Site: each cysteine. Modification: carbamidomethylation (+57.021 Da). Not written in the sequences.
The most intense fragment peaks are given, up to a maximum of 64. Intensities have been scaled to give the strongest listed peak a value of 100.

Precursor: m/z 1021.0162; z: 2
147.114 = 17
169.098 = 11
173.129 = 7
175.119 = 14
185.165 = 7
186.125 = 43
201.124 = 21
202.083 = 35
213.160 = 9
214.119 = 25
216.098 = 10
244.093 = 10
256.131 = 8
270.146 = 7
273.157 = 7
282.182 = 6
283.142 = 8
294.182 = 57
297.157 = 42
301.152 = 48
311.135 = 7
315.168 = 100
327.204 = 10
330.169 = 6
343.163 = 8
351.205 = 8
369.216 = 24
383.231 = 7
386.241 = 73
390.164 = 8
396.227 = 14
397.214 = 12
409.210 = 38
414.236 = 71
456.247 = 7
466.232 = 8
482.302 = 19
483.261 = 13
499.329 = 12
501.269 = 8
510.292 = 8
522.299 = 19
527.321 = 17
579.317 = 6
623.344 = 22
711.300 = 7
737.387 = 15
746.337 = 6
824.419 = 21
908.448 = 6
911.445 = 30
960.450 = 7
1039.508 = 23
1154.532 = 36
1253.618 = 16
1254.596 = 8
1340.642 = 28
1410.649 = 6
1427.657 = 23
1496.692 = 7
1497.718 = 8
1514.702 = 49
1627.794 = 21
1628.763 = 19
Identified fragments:
  147.114 y1 +K
  294.182 y2 +F
  409.210 y3 +D
  522.299 y4 +I
  623.344 y5 +T
  737.387 y6 +N
  824.419 y7 +S
  911.445 y8 +S
  1039.508 y9 +Q
  1154.532 y10 +D
  1253.618 y11 +V
  1340.642 y12 +S
  1427.657 y13 +S
  1514.702 y14 +S
  1627.794 y15 +L
  201.124 b2 +LS
  315.168 b3 +N
  414.236 b4 +V
  527.321 b5 +L
  1410.649 y13-NH3
  1496.692 y14-H2O
  297.157 b3-H2O
  396.227 b4-H2O
  397.214 b4-NH3
  510.292 b5-NH3
  173.129 a2
  386.241 a4
  499.329 a5
  185.165 int VL-CO
  186.125 int NV-CO
  202.083 int SN
  213.160 int VL
  214.119 int NV
  216.098 int QS
  244.093 int DQ
  283.142 int SNV-H2O
  301.152 int SNV
  327.204 int NVL
  330.169 int TID
  343.163 int VDQ
  390.164 int SSNT
First choice: LSNVLSSSVDQSSNTIDFK
Probability correct: 99%
Modified residues: none
Elemental formula: C86H141N23O34
Calculated monoisotopic mass: 2040.0011 Da
Precursor error: +8.2 ppm
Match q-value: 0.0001
Neutral mass: 2040.018 Da
Order not fixed by the main ion series: L1-S2

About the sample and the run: The study's record names Candidatus Kuenenia stuttgartensis and Candidatus Brocadia sapporoensis. Sample conditions: material: enrichment culture biomass. Protease used: trypsin. The peptide ions were fragmented by HCD; the mass spectrometer was Q Exactive.